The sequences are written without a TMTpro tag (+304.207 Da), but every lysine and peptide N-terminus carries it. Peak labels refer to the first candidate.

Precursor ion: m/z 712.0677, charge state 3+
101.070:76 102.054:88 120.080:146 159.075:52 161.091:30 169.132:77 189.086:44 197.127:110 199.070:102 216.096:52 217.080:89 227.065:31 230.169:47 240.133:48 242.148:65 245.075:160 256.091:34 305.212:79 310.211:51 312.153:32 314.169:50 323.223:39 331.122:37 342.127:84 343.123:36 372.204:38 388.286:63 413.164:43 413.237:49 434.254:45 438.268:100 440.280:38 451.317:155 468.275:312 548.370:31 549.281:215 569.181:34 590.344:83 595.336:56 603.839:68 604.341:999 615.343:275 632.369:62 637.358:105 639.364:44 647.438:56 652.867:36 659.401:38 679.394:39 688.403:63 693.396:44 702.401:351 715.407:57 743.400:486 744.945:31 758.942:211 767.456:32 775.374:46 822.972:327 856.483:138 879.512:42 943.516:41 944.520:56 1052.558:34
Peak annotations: 101.070 imm. Q; 102.054 imm. E; 161.091 y2; 305.212 intact tag; 310.211 PVL internal; 342.127 DPE internal; 434.254 b1; 438.268 PVLQ internal; 549.281 b2; 595.336 b5-H2O^2+; 604.341 b5^2+; 652.867 b6^2+; 659.401 PEK internal; 693.396 b7-H2O^2+; 702.401 b7^2+; 758.942 b8^2+; 775.374 b4; 822.972 b9^2+; 879.512 b10^2+
Best match: EDPEKPVLQIESAA [confident]
Formula: C82[13C]14H158N18[15N]4O31
Calculated mass: 2133.1814 Da
Intensity explained: 44%
Stretches of unproven order: P3-E4, E11-S12

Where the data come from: The sample: fraction: 5. Digest: trypsin. Fragmentation type: HCD.